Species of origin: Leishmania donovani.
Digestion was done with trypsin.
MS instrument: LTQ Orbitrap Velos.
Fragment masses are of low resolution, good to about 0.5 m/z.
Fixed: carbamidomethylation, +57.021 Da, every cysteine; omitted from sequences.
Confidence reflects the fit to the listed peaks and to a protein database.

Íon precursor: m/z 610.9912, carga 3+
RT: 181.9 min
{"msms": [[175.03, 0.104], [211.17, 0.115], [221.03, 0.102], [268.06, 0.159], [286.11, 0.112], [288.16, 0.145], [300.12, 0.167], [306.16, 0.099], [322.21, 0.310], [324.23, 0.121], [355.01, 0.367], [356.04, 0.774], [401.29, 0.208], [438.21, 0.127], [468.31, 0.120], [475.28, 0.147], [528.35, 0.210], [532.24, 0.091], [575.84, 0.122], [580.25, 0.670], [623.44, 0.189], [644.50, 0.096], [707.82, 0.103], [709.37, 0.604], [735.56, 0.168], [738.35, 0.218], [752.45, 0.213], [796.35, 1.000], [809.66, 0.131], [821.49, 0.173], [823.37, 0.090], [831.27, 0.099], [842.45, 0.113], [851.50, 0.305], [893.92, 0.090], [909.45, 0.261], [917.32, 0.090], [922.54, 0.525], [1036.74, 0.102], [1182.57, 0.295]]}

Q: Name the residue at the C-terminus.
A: R, that is, arginine.

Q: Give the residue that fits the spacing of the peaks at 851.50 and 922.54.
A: gap=71.04; residue=alanine (A); residue mass=71.04

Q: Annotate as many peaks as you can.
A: 175.03 (y_1), 300.12 (b_3), 322.21 (y_2), 528.35 (b_5), 580.25 (y_4), 709.37 (y_5), 738.35 (b_7), 796.35 (y_6), 831.27 (y_14++), 851.50 (b_8), 909.45 (y_7), 922.54 (b_9)

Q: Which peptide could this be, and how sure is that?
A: {"GLEIDPLLALSEEEFR": "99%"}

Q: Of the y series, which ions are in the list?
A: y1, y2, y4, y5, y6, y7 and y14.